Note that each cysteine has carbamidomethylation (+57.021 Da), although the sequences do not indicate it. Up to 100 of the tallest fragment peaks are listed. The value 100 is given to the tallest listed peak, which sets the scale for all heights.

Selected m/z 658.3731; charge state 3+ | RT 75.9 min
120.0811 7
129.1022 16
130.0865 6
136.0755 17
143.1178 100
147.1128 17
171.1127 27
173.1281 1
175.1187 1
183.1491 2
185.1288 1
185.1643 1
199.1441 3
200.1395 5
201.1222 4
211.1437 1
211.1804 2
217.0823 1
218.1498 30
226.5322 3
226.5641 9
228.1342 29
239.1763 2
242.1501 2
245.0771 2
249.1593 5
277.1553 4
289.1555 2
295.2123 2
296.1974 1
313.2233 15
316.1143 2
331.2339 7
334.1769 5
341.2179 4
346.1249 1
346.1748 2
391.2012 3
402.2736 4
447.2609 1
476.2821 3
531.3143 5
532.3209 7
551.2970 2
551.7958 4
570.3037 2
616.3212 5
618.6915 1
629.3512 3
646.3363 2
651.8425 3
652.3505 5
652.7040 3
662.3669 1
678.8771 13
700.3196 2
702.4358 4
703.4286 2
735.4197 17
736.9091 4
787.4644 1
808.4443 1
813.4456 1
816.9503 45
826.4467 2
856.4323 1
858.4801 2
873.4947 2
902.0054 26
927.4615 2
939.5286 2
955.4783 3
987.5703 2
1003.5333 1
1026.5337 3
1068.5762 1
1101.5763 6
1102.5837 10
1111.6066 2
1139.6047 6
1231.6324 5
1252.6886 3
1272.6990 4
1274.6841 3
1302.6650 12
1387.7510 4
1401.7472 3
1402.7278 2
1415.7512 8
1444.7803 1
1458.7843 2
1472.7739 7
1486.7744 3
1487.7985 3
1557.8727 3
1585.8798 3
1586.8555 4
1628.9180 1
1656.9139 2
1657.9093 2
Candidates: {"GIGIYLVRPGTSIDEAIAK": "high"}
Modified residues: none
Chemical formula: C89H149N23O27
Monoisotopic mass: 1972.0993 Da
Precursor mass error: -0.9 ppm
Cleavages seen: 12 of 18
Taxon: Fervidobacterium pennivorans
Peaks accounted for: 147.1128 (y1 +K), 218.1498 (y2 +A), 331.2339 (y3 +I), 402.2736 (y4 +A), 531.3143 (y5 +E), 646.3363 (y6 +D), 1101.5763 (y11), 551.2970 (y11^2+), 678.8771 (y13^2+ +VR), 735.4197 (y14^2+ +L), 816.9503 (y15^2+ +Y), 873.4947 (y16^2+ +I), 902.0054 (y17^2+ +G), 171.1127 (b2 +GI), 228.1342 (b3 +G), 341.2179 (b4 +I), 129.1022 (y1-H2O), 130.0865 (y1-NH3), 201.1222 (y2-NH3), 313.2233 (y3-H2O), 808.4443 (y15-NH3^2+), 143.1178 (a2), 200.1395 (a3), 652.7040 (p-NH3^3+), 185.1288 (internal AI), 217.0823 (internal DE-CO), 245.0771 (internal DE), 249.1593 (internal IY-CO), 277.1553 (internal IY), 316.1143 (internal DEA), 334.1769 (internal GIY), 447.2609 (internal IGIY), 532.3209 (internal YLVR), 136.0755 (imm(Y))

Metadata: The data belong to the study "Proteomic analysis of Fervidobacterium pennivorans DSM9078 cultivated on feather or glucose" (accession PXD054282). The sample derives from Fervidobacterium pennivorans DSM 9078. Digestion protease: trypsin. Acquisition was done on Orbitrap Exploris 480.